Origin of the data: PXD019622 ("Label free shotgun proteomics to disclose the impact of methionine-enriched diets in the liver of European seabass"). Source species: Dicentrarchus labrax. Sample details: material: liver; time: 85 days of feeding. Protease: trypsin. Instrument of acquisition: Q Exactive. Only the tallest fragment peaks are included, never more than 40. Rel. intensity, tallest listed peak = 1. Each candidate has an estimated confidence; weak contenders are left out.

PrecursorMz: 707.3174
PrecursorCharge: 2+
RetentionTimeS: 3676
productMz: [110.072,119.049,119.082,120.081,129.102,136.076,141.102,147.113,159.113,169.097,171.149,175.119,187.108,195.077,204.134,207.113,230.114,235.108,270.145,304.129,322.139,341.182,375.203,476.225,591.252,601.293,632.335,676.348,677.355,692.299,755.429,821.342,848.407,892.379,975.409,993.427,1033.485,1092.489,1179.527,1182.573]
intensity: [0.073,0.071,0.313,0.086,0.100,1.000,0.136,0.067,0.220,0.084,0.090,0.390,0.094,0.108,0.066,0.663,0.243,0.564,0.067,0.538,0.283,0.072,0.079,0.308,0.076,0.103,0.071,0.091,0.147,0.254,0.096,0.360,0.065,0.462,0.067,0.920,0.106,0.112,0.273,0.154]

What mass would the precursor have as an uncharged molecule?
1412.620 Da, i.e. (m/z − 1.00728) × 2.

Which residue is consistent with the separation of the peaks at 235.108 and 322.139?
Measured gap 87.031 versus residue mass 87.032: a match to serine (S).

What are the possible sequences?
YASVTAETDWDR
Match probability: 0.99

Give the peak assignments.
136.076 is immonium Y, 159.113 is int. SV-CO, 169.097 is int. SV-H2O, 175.119 is y1, 187.108 is int. SV, 207.113 is a2, 235.108 is b2, 304.129 is b3-H2O, 322.139 is b3, 476.225 is y3, 591.252 is y4, 692.299 is y5, 821.342 is y6, 892.379 is y7, 975.409 is y8-H2O, 993.427 is y8, 1092.489 is y9, 1179.527 is y10

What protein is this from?
ATP-citrate synthase (aclyb, A0A8C4EIW4), residues 31 to 42 (other genes whose proteins hold it: 1).

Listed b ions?
b2 and b3.

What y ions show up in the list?
y1, y3, y4, y5, y6, y7, y8, y9 and y10.

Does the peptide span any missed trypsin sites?
No.